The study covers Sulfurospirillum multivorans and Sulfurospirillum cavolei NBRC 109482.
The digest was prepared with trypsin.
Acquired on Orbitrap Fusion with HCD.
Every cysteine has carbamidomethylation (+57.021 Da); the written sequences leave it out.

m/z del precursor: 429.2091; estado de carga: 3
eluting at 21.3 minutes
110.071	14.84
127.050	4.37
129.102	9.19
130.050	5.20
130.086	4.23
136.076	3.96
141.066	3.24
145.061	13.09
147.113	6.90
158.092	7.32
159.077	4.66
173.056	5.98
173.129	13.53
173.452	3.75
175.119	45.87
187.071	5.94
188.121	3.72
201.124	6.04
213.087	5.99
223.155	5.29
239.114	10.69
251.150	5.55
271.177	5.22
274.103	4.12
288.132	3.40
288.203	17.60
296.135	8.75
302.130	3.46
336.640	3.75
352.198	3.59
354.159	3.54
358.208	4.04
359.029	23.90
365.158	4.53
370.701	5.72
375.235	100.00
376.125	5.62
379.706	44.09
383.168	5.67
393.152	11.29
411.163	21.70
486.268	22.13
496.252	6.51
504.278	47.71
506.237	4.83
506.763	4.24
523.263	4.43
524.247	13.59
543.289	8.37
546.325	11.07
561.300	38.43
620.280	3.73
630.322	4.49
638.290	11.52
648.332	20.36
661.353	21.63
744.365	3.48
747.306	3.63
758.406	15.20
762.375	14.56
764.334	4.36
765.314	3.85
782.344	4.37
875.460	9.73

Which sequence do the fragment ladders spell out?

Precursor at m/z 429.2091 and 3+, hence neutral mass 1284.605 Da.

y ladder (C-terminus first), start = water + proton (19.018):
y1 175.119: +156.101 = R
y2 288.203: +113.084 = L/I
y3 375.235: +87.032 = S
y4 504.278: +129.043 = E
y5 561.300: +57.022 = G
y6 648.332: +87.032 = S
y7 762.375: +114.043 = N
y8 875.460: +113.085 = L/I
The last y ion falls 410.15 short of MH+, which corresponds to a gap, left open

b ions, from the N-terminus, starting at a proton (1.007):
b2 173.056: +172.049 = a gap (could be D + G, in either order)
b3 274.103: +101.047 = T
b4 411.163: +137.060 = H
b5 524.247: +113.084 = L/I
b6 638.290: +114.043 = N
b8 782.344: +144.054 = a gap (could be G + S, in either order)

That gives [172.049 Da]THLNSGESLR; these steps do not settle the rest. L = Leu or Ile.

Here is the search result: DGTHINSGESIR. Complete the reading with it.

DG weighs 172.048, for the gap of 172.049.
Its calculated mass is 1284.606 Da, and the precursor gives 1284.605.

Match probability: 0.99
Fragment ions:
H immonium 110.071
int. GT-H2O 141.066
a2 145.061
y1-NH3 158.092
int. GT 159.077
b2 173.056
int. SI-CO 173.129
y1 175.119
int. GE 187.071
y3++ 188.121
int. SI 201.124
int. HI-CO 223.155
int. TH 239.114
int. HI 251.150
y2-NH3 271.177
b3 274.103
y2 288.203
int. GTH 296.135
int. THI 352.198
b7-H2O++ 354.159
y3-NH3 358.208
y3 375.235
a4 383.168
b4-H2O 393.152
b4 411.163
y4-H2O 486.268
a5 496.252
y4 504.278
b5-H2O 506.237
y9++ 506.763
b5 524.247
y5-H2O 543.289
y5 561.300
b6-H2O 620.280
y6-H2O 630.322
b6 638.290
y6 648.332
y7-H2O 744.365
y7 762.375
b8-H2O 764.334
b8-NH3 765.314
b8 782.344
y8 875.460